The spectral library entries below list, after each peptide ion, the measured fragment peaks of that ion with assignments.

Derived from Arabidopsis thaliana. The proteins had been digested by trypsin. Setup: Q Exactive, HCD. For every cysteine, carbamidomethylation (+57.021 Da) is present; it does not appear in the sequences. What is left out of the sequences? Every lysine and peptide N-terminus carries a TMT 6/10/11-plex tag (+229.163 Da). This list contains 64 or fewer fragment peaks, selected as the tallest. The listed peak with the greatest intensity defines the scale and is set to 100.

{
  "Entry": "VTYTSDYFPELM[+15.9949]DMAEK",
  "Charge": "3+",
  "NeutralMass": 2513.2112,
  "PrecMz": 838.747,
  "ms2": [[120.081, 41.3, "immonium F"], [136.076, 31.8, "immonium Y"], [149.885, 25.6], [149.899, 7.0], [173.452, 18.5], [175.117, 8.1], [183.148, 9.1], [199.108, 17.0, "internal PE-CO"], [227.102, 37.5, "internal PE"], [230.170, 31.2, "whole tag"], [329.237, 8.4, "b_1+"], [340.185, 18.5, "internal PEL"], [343.252, 8.1], [376.275, 47.6, "y_1+"], [430.283, 8.7, "b_2+"], [477.321, 12.4], [505.317, 24.2, "y_2+"], [543.328, 10.0], [548.352, 6.6], [576.353, 30.8, "y_3+"], [584.393, 11.1], [585.397, 12.2], [593.345, 13.4, "b_3+"], [600.384, 6.4], [636.390, 11.5], [654.816, 8.3, "y_9++"], [659.386, 12.9], [674.378, 6.0], [694.394, 9.9, "b_4+"], [707.393, 6.0, "y_4+"], [723.386, 6.3], [731.457, 11.4], [732.466, 18.2], [774.426, 23.3], [776.418, 7.7], [798.441, 11.9], [799.453, 14.8], [821.509, 6.3], [822.414, 6.6, "y_5+"], [831.531, 11.4], [895.444, 9.2], [896.456, 100.0, "b_6+"], [898.451, 11.2], [905.460, 23.6, "y_6-CH4SO+"], [959.565, 6.4], [960.580, 18.5], [961.590, 20.3], [962.571, 12.5], [969.452, 14.7, "y_6+"], [1018.530, 8.9], [1027.584, 7.9], [1031.531, 14.6], [1059.517, 68.1, "b_7+"], [1061.516, 13.7], [1082.522, 8.3], [1162.695, 6.6], [1178.593, 14.9, "a_8+"], [1179.575, 9.9], [1181.592, 8.8], [1206.586, 38.9, "b_8+"], [1213.645, 8.1], [1244.629, 13.0, "y_9-CH4SO+"], [1308.642, 6.9, "y_9+"], [1432.677, 8.8, "b_10+"]]
}
Reliability: strong, 95%
Close rivals: VTYTSDYFPELMDM[+15.9949]AEK [very weak, 5%]

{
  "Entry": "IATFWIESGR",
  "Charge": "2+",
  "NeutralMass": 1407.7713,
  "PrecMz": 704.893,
  "ms2": [[139.069, 3.3], [158.092, 17.8, "y_1-NH3+"], [159.092, 29.0, "immonium W"], [173.150, 3.2], [173.455, 8.1], [175.119, 27.1, "y_1+"], [175.156, 3.8], [176.159, 3.9], [187.086, 3.9], [188.160, 6.1], [215.114, 8.7, "y_2-NH3+"], [229.167, 3.3], [230.170, 99.8, "whole tag"], [232.140, 8.2, "y_2+"], [272.176, 4.5], [302.146, 18.3, "y_3-NH3+"], [315.259, 39.0, "a_1+"], [319.172, 56.5, "y_3+"], [334.155, 6.4, "internal FW"], [343.254, 47.4, "b_1+"], [386.296, 4.9, "a_2+"], [414.291, 27.1, "b_2+"], [424.747, 4.7], [431.189, 6.8, "y_4-NH3+"], [435.200, 3.9, "internal TFW"], [448.213, 9.8, "y_4+"], [471.308, 4.6], [487.350, 3.6], [497.331, 4.7, "b_3-H2O+"], [506.238, 6.4, "internal ATFW"], [515.339, 31.3, "b_3+"], [544.276, 3.6, "y_5-NH3+"], [561.298, 9.7, "y_5+"], [618.377, 4.4], [634.411, 8.3, "a_4+"], [644.395, 8.0, "b_4-H2O+"], [658.395, 4.5], [661.404, 3.7], [662.408, 63.7, "b_4+"], [682.882, 9.6], [683.382, 10.3], [690.383, 3.6], [695.890, 18.3, "parent-H2O++"], [719.431, 4.2], [730.349, 4.6, "y_6-NH3+"], [747.377, 17.9, "y_6+"], [804.470, 3.7], [820.492, 14.3, "a_5+"], [832.512, 5.4], [847.485, 4.2], [848.486, 62.1, "b_5+"], [894.446, 18.7, "y_7+"], [961.573, 19.7, "b_6+"], [995.494, 28.9, "y_8+"], [1022.506, 3.6], [1066.531, 82.4, "y_9+"], [1090.613, 22.3, "b_7+"], [1177.646, 4.1, "b_8+"], [1179.613, 22.7], [1208.620, 3.3], [1233.641, 6.5], [1234.649, 10.3], [1250.655, 36.2], [1251.654, 100.0]]
}
Reliability: very strong, 99%